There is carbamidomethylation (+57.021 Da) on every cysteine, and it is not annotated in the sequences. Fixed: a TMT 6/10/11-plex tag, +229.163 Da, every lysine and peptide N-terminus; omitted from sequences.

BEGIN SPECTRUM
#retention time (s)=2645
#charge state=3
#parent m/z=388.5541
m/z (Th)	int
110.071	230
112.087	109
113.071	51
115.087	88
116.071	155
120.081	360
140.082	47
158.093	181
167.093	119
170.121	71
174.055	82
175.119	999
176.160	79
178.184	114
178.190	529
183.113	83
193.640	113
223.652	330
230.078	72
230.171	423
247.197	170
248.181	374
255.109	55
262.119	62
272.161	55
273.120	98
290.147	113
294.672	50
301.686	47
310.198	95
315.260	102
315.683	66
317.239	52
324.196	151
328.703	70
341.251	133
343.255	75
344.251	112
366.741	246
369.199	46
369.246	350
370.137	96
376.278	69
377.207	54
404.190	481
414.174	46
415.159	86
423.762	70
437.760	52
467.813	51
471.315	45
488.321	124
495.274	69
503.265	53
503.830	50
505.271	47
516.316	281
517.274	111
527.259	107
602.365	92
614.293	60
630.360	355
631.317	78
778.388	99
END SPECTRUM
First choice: RFNINDR [secure, 99%]
PTMs: only the fixed ones
Calculated monoisotopic mass: 1162.6410 Da
Matched intensity: 45%
Backbone bonds with an ion: 6 of 6
Residues whose order the peaks leave open: none
What each peak is: 112.087 (imm R-NH3); 120.081 (imm F); 158.093 (y(1)-NH3); 175.119 (y(1)); 193.640 (b(1) 2+); 230.171 (whole tag); 273.120 (y(2)-NH3); 290.147 (y(2)); 315.683 (b(3)-NH3 2+); 324.196 (b(3) 2+); 404.190 (y(3)); 437.760 (b(5) 2+); 495.274 (b(6) 2+); 516.316 (b(2)-NH3); 517.274 (y(4)); 614.293 (y(5)-NH3); 630.360 (b(3)-NH3); 631.317 (y(5)); 778.388 (y(6))

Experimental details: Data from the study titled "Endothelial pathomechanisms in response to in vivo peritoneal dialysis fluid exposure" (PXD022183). The biological material was derived from Homo sapiens. Micro-dissected arteriolar rings lysed in urea/thiourea/CHAPS buffer, FASP tryptic digestion, TMT 10-plex labelling, pooled, high-pH reverse-phase offline fractionation, low-pH nano-LC-MS/MS with data-dependent top-15 HCD on Orbitrap. The digest was prepared with trypsin. Recorded with HCD fragmentation (instrument: Q Exactive).